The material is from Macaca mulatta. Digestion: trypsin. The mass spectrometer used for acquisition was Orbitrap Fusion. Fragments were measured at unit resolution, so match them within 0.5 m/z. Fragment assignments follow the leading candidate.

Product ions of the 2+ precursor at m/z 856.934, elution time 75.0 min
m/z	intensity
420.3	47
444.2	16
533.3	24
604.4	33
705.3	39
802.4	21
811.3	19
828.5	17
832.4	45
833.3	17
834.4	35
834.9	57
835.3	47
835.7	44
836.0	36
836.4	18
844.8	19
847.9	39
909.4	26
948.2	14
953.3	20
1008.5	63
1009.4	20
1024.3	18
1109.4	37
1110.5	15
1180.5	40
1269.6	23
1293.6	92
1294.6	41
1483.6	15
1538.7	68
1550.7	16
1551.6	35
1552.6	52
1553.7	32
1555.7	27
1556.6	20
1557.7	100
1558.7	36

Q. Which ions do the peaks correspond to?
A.
444.2  y4
1008.5  y9
1109.4  y10 +T
1180.5  y11 +A
1293.6  y12 +L
420.3  b1 +[+304.2071]-D
533.3  b2 +L
604.4  b3 +A
909.4  b6 +TFG
1269.6  b9 +VC[+57.0215]T
1538.7  b12 +PGD
834.4  b5-H2O
705.3  b4 or y6
847.9  p-H2O++
1009.4  y9 13C
1110.5  y10 13C
1294.6  y12 13C

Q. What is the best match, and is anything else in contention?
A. [+304.2071]-DLATFGVC[+57.0215]TPGDR (confidence 0.99)

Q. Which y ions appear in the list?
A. y4, y9, y10, y11 and y12.

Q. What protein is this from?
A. Muellerian-inhibiting factor (AMH, A0A5F8A0I7), residues 96 to 108.